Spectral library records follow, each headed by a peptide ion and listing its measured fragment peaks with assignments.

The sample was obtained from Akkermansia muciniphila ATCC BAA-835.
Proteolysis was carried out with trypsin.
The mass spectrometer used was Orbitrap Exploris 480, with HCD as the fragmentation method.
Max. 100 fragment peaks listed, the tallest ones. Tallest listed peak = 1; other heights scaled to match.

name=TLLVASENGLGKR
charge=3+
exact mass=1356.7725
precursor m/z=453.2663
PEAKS
101.071,0.058
102.055,0.038 (immonium E)
104.053,0.045
110.071,0.063
120.081,0.166
129.102,0.225
130.086,0.066
131.081,0.022 (internal AS-CO)
136.075,0.026
141.066,0.055 (internal AS-H2O)
143.118,0.090 (internal VA-CO)
147.059,0.033
147.113,0.102
157.133,0.023
159.076,0.077 (internal AS)
171.113,0.079 (internal VA)
175.119,0.114 (y1+)
185.165,0.377 (internal LV-CO)
187.071,0.044
187.144,1.000 (a2+)
199.181,0.042 (internal LL-CO)
200.139,0.065
201.122,0.021
213.160,0.213 (internal LV)
215.139,0.399 (b2+)
219.149,0.068
227.176,0.035 (internal LL)
235.089,0.047
246.181,0.047
253.093,0.027
284.196,0.038 (internal LVA)
297.644,0.038
322.696,0.037 (y6++)
328.222,0.080 (b3+)
359.731,0.043
360.235,0.132 (y3+)
361.243,0.030
370.228,0.037
378.210,0.036 (y7-H2O++)
379.692,0.025
387.218,0.038 (y7++)
401.214,0.040
417.244,0.099
418.753,0.219
421.727,0.022 (y8-H2O++)
422.221,0.025 (y8-NH3++)
430.733,0.216 (y8++)
440.237,0.037
443.753,0.022
457.244,0.044 (y9-H2O++)
457.743,0.047 (y9-NH3++)
461.232,0.026
466.251,0.471 (y9++)
473.322,0.033 (y4+)
489.340,0.023
501.341,0.026
506.780,0.043 (y10-H2O++)
509.301,0.025
515.786,0.265 (y10++)
530.342,0.100 (y5+)
543.799,0.031
548.251,0.083
553.318,0.022
556.299,0.035
557.801,0.031
558.828,0.025
566.815,0.022
572.329,0.182 (y11++)
579.825,0.022
604.365,0.043
605.372,0.068
613.347,0.024
615.328,0.023
623.353,0.039
627.349,0.036
628.349,0.046
629.837,0.032
630.356,0.024
632.336,0.054
644.385,0.199 (y6+)
654.364,0.047
717.453,0.030
718.454,0.102
720.361,0.023
739.448,0.062
740.430,0.024
745.419,0.038
756.407,0.026 (y7-NH3+)
758.404,0.022
767.455,0.044
773.426,0.132 (y7+)
833.476,0.046
836.499,0.123
843.435,0.039 (y8-NH3+)
860.458,0.353 (y8+)
880.545,0.027
913.480,0.046 (y9-H2O+)
931.495,0.564 (y9+)
937.553,0.024
1030.564,0.043 (y10+)
$$$$
Match probability: 0.99

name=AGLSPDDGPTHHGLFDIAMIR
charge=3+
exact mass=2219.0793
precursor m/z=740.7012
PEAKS
101.071,0.021 (a2+)
105.165,0.029
105.221,0.034
110.071,0.080 (immonium H)
120.081,0.031 (immonium F)
129.066,0.041 (b2+)
129.102,0.088
136.075,0.033
143.118,0.039 (internal GL-CO)
157.096,0.036 (internal SP-CO)
169.133,0.026
171.113,0.032 (internal GL)
173.128,0.035 (internal LS-CO)
175.119,0.094 (y1+)
185.092,0.032 (internal SP)
185.164,0.041
197.128,0.049
199.180,0.027
201.123,0.097 (internal LS)
213.087,0.027 (internal PD)
213.158,0.033
216.097,0.019
217.137,0.036 (internal MI-CO)
240.135,0.024 (internal GLS-H2O)
242.150,0.171 (b3+)
245.132,0.037 (internal MI)
258.144,0.066 (internal GLS)
284.159,0.033
294.181,0.030
301.187,0.040 (a4+)
311.171,0.081 (b4-H2O+)
328.114,0.038 (internal PDD)
329.182,0.159 (b4+)
393.246,0.033
415.137,0.026
490.282,0.054 (y4+)
514.231,0.021
519.294,0.031
586.305,0.069
586.815,0.091 (y10++)
603.366,0.159 (y5+)
620.341,0.021
625.640,0.032
629.302,0.021
631.308,0.278
634.832,1.000
635.827,0.024
637.819,0.023
638.308,0.023
645.279,0.035
654.318,0.025
654.653,0.039
655.345,0.049 (y11++)
660.320,0.119 (y18+++)
691.381,0.029
692.305,0.029
701.439,0.033
702.282,0.019
718.392,0.065 (y6+)
720.283,0.073
721.296,0.019
732.407,0.021
734.697,0.019 (precursor-H2O+++)
735.029,0.040 (precursor-NH3+++)
754.394,0.077 (y13++)
755.385,0.020
773.906,0.034 (y14-H2O++)
782.908,0.348 (y14++)
807.323,0.019
816.469,0.025
831.416,0.023 (y15-H2O++)
835.392,0.022
840.420,0.203 (y15++)
857.353,0.050
865.460,0.086 (y7+)
867.437,0.019
868.083,0.030
868.405,0.031
876.418,0.076
889.430,0.036
897.936,0.206 (y16++)
903.436,0.020
937.457,0.072 (y17-H2O++)
946.460,0.789 (y17++)
962.452,0.022
975.482,0.047
978.540,0.041 (y8+)
979.529,0.019
980.971,0.036 (y18-H2O++)
981.470,0.050 (y18-NH3++)
989.977,0.255 (y18++)
1035.565,0.241 (y9+)
1075.533,0.029
1171.602,0.082
1172.621,0.202 (y10+)
1268.660,0.058
1269.646,0.027
1289.545,0.035
1290.566,0.022
1309.676,0.028 (y11+)
$$$$
Match probability: 0.99

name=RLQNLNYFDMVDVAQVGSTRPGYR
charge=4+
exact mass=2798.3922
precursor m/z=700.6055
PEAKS
101.071,0.036 (immonium Q)
102.888,0.017
102.944,0.010
104.053,0.027 (immonium M)
120.081,0.217 (immonium F)
129.102,0.015
136.076,0.072 (immonium Y)
169.133,0.013
173.128,0.041
175.119,0.040 (y1+)
176.107,0.081
197.128,0.012
201.123,0.034
203.119,0.011
221.128,0.138
231.113,0.055
242.150,0.018
249.123,0.081
263.103,0.010
284.159,0.016
300.134,0.041
311.173,0.010
318.145,0.118 (internal PGY)
329.182,0.027
336.155,0.026
367.200,0.013
398.249,0.012 (b3+)
403.235,0.020
421.245,0.024
430.233,0.015
431.229,0.048
449.240,0.020
451.745,0.026 (b7++)
456.226,0.011
466.266,0.016
492.256,0.014 (y4+)
508.254,0.022
512.294,0.031 (b4+)
531.338,0.038
534.269,0.013
544.937,0.039
559.286,0.017
560.797,0.021 (y10++)
577.297,0.023
596.315,0.061 (y11++)
598.296,0.016
625.379,0.028 (b5+)
645.849,0.076 (y12++)
663.313,0.020
663.817,0.035
694.352,0.021 (y13-H2O++)
703.362,0.188 (y13++)
712.851,0.014
713.352,0.030
715.382,0.010
733.394,0.060
739.421,0.079 (b6+)
752.892,0.121 (y14++)
761.379,0.365
761.735,0.016
761.878,1.000
789.358,0.023
807.909,0.013
808.399,0.016
816.405,0.015
816.899,0.091
817.396,0.161
818.412,0.086 (y15++)
825.406,0.065
825.908,0.226
874.490,0.017 (a7+)
875.932,0.122 (y16++)
881.957,0.029
882.452,0.116
902.482,0.056 (b7+)
916.958,0.025
917.454,0.045
925.470,0.091
925.967,0.496
949.465,0.046 (y17++)
975.987,0.014
976.490,0.108
981.488,0.019
1030.997,0.019 (y18++)
1049.527,0.014
1164.578,0.050 (b9+)
1295.603,0.014
$$$$
Match probability: 0.99

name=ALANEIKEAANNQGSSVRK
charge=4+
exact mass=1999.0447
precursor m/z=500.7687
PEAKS
101.071,0.084 (immonium Q)
129.102,0.373 (y1-H2O+)
130.087,0.045 (y1-NH3+)
136.076,0.043
141.067,0.042
147.113,0.088 (y1+)
157.133,1.000 (a2+)
169.060,0.064
171.149,0.055
185.128,0.303 (b2+)
186.087,0.200 (internal AN)
187.144,0.033
215.139,0.037
228.135,0.032
240.134,0.046
244.093,0.066 (internal NE)
298.105,0.065
315.129,0.180 (internal ANE)
317.188,0.055 (y6++)
354.222,0.038
372.211,0.046 (y7-H2O++)
372.704,0.050 (y7-NH3++)
381.217,0.053 (y7++)
383.191,0.050
400.219,0.057 (internal KEAA)
412.208,0.037
420.721,0.058
421.217,0.060
425.232,0.150
428.212,0.074 (internal LANE)
429.724,0.037 (y8-NH3++)
438.235,0.053 (y8++)
478.234,0.033
483.268,0.032
486.747,0.038 (y9-NH3++)
487.259,0.035
489.313,0.108 (y4+)
495.255,0.082 (y9++)
505.273,0.074
519.749,0.042
522.271,0.061 (y10-NH3++)
524.299,0.037
528.260,0.070
530.777,0.063 (y10++)
547.318,0.033
555.230,0.040
565.278,0.034
566.299,0.097 (y11++)
570.951,0.037
576.047,0.049
576.356,0.154 (y5+)
576.628,0.065
582.300,0.087 (y16+++)
588.819,0.039
588.959,0.039
594.305,0.046
594.635,0.070
597.294,0.063
599.978,0.046
600.306,0.214
600.818,0.038
601.075,0.042
605.981,0.411 (y17+++)
611.275,0.035
612.292,0.032
622.311,0.071 (y12-NH3++)
628.321,0.035
630.816,0.140 (y12++)
633.367,0.798 (y6+)
637.345,0.279
643.678,0.045 (y18+++)
644.009,0.061 (y18+++ isotope)
668.336,0.038
677.837,0.041
685.347,0.049
686.355,0.109 (y13-NH3++)
694.864,0.186 (y13++)
734.380,0.043
739.353,0.047
742.391,0.033 (y14-H2O++)
742.897,0.110 (y14-NH3++)
743.387,0.085
751.411,0.123 (y14++)
755.351,0.087
756.375,0.115 (b15++)
761.429,0.141 (y7+)
762.422,0.045
780.452,0.032
798.906,0.032
807.419,0.060 (y15-NH3++)
815.934,0.067 (y15++)
827.429,0.074
856.414,0.035
858.448,0.043 (y8-NH3+)
869.452,0.039
870.445,0.042
872.953,0.066 (y16++)
875.470,0.055 (y8+)
941.472,0.064
1055.508,0.036
$$$$
Match probability: 0.99

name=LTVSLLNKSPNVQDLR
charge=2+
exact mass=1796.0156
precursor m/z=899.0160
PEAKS
110.071,0.071
120.081,0.071
129.102,0.200
175.119,0.217 (y1+)
187.145,0.061 (a2+)
197.129,0.095 (b2-H2O+)
201.124,0.091 (internal TV)
215.139,0.146 (b2+)
256.166,0.072
282.183,0.046
288.162,0.047
288.203,0.525 (y2+)
296.198,0.134 (b3-H2O+)
300.120,0.059
314.208,0.057 (b3+)
356.229,0.052 (internal LNK)
379.236,0.076
383.228,0.210 (b4-H2O+)
397.245,0.080
401.240,0.187 (b4+)
403.232,0.056 (y3+)
407.194,0.080
463.738,0.062
478.301,0.160
486.330,0.074 (a5+)
496.315,0.240 (b5-H2O+)
510.327,0.049
514.329,0.109 (b5+)
528.258,0.076
531.290,0.088 (y4+)
547.304,0.065
582.816,0.056
583.315,0.060
591.387,0.051
607.284,0.047
609.399,0.105 (b6-H2O+)
613.341,0.124 (y5-NH3+)
627.409,0.061 (b6+)
642.360,0.068 (y11++)
676.333,0.098
698.914,0.099
720.900,0.060
721.398,0.101
732.371,0.096
733.379,0.108
733.893,0.048 (y13-NH3++)
742.413,0.275 (y13++)
764.853,0.072
765.344,0.151
773.401,0.052
783.429,0.075 (y14-NH3++)
791.952,0.180 (y14++)
813.395,0.065
830.445,0.048
837.428,0.048
841.453,0.792 (y7+)
859.455,0.048
859.944,0.049
867.429,0.062
869.562,0.049
870.478,0.064
871.431,0.049
875.424,0.071
880.451,0.063
881.432,0.112
882.457,0.061
884.427,0.069
889.454,0.076
890.005,0.201 (precursor-H2O++)
890.506,0.417 (precursor-NH3++)
890.994,0.203
892.446,0.061
892.768,0.113
893.118,0.066
893.453,0.083
910.481,0.059 (y8-H2O+)
928.484,1.000 (y8+)
956.577,0.194 (b9+)
962.977,0.067
1009.528,0.083
1012.520,0.059
1056.582,0.393 (y9+)
1065.550,0.163
1077.527,0.047
1098.005,0.057
1133.561,0.049
1153.608,0.088 (y10-NH3+)
1165.634,0.049
1169.609,0.059
1170.624,0.804 (y10+)
1230.584,0.051
1255.644,0.059
1266.685,0.104 (y11-NH3+)
1283.704,0.499 (y11+)
1396.804,0.109 (y12+)
1440.796,0.104
1441.784,0.167
1464.737,0.050
1483.815,0.118 (y13+)
1509.810,0.114 (b14+)
$$$$
Match probability: 0.99